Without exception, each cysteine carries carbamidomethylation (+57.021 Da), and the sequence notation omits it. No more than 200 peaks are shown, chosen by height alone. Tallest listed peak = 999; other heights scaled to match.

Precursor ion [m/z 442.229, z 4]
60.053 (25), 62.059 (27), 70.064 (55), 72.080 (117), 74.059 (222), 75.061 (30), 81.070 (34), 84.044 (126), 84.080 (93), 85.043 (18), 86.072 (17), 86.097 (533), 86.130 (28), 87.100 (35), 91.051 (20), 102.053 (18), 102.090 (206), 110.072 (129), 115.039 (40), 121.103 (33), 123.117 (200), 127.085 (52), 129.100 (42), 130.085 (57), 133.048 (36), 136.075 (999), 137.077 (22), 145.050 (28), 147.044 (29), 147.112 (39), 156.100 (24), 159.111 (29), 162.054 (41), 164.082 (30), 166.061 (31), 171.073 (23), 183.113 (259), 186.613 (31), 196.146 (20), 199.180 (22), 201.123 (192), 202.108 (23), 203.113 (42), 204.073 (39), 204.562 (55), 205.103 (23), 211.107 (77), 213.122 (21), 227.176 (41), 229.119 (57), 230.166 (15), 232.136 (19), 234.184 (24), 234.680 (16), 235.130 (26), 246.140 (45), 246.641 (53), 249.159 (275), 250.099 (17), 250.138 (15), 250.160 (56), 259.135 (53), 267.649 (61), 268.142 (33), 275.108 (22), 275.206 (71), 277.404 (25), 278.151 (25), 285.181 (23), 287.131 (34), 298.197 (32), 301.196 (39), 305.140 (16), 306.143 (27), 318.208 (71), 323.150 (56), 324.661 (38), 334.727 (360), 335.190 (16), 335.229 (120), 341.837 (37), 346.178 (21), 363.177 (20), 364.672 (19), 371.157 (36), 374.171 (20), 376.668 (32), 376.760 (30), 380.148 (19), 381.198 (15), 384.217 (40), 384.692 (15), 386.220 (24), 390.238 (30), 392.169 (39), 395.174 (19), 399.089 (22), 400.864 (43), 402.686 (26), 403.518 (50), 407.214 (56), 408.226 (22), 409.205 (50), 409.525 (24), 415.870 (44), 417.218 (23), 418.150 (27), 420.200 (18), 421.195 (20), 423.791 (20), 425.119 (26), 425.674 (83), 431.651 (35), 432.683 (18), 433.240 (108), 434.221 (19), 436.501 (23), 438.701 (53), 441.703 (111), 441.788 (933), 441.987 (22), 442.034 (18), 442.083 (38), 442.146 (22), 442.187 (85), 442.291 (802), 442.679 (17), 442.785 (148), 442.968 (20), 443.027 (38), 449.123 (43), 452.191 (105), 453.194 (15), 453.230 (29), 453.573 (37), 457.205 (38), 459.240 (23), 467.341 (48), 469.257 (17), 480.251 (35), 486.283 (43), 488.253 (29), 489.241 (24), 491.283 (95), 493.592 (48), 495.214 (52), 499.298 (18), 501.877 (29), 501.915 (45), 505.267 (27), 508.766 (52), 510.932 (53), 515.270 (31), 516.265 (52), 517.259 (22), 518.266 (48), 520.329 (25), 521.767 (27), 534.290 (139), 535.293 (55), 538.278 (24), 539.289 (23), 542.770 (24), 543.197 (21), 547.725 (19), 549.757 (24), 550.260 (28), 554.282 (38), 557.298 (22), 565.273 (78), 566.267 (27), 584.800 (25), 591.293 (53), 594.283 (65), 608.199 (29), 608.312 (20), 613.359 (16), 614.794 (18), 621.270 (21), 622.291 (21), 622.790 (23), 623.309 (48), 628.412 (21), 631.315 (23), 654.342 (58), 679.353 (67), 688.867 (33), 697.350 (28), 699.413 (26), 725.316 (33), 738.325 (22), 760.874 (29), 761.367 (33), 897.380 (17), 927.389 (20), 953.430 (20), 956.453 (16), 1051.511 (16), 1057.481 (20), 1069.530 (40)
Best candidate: EVYIGQHELYTDK(carb)K, 40%
Precursor neutral mass: 1764.887 Da
Matched peaks: 147.112: y1 | 74.059: y1++ | 318.208: y2 | 433.240: y3 | 534.290: y4 | 267.649: y4++ | 697.350: y5 | 631.315: y10++ | 229.119: b2 | 505.267: b4 | 956.453: b8 | 1069.530: b9 | 129.100: y1-H2O | 130.085: y1-NH3 | 517.259: y4-NH3 | 259.135: y4-NH3++ | 679.353: y5-H2O | 594.283: y9-NH3++ | 622.790: y10-NH3++ | 760.874: y12-NH3++ | 211.107: b2-H2O | 374.171: b3-H2O | 1051.511: b9-H2O | 102.053: a1 | 201.123: a2 | 380.148: int YTD | 452.191: int GQHE | 72.080: imm(V) | 84.044: imm(E-H2O) | 84.080: imm(K-NH3) | 86.097: imm(L/I) | 110.072: imm(H) | 136.075: imm(Y) | 87.100: imm(L/I) isotope | 137.077: imm(Y) isotope | 453.194: int GQHE isotope | 535.293: y4 isotope

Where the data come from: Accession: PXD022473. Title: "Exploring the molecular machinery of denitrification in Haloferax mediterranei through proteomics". Source organism: Haloferax mediterranei ATCC 33500. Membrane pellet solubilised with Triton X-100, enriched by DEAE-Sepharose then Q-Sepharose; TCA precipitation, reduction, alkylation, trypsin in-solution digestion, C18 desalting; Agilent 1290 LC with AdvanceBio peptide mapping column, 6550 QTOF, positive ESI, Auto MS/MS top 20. Experimental condition: strain: R-4 (ATCC 33500); material: membrane fraction (detergent micelles); genotype: wild type; treatment: anaerobic with 50 mM nitrate (denitrifying); time: 6 days anaerobic incubation; medium: 20% salt water with 0.5% yeast extract; extract: Triton X-100 solubilised membrane proteins; method: reversed-phase peptide LC, positive ESI QTOF, Auto MS/MS. Peptides were produced with trypsin as the protease. Fragmented by CID.